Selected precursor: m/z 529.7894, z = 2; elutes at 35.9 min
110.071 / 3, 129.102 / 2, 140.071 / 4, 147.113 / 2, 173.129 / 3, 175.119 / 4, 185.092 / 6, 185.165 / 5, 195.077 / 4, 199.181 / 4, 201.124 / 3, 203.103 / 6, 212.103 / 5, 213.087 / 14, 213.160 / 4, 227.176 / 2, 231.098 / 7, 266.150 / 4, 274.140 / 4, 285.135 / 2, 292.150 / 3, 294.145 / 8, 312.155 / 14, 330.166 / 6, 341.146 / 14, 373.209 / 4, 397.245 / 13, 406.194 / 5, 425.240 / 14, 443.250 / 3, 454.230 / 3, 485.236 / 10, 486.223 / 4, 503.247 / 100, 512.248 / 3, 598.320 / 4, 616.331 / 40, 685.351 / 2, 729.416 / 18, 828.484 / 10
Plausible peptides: no peptide assigned

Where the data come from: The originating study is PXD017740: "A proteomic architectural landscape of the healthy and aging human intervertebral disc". Sample species: Homo sapiens. Conditions of this sample: material: intervertebral disc; extract: 4M guanidine hydrochloride extract, tryptic peptides; fraction: high pH reversed-phase fraction 2. Enzyme: trypsin. The measurements used Orbitrap Fusion Lumos as the mass spectrometer and HCD for fragmentation.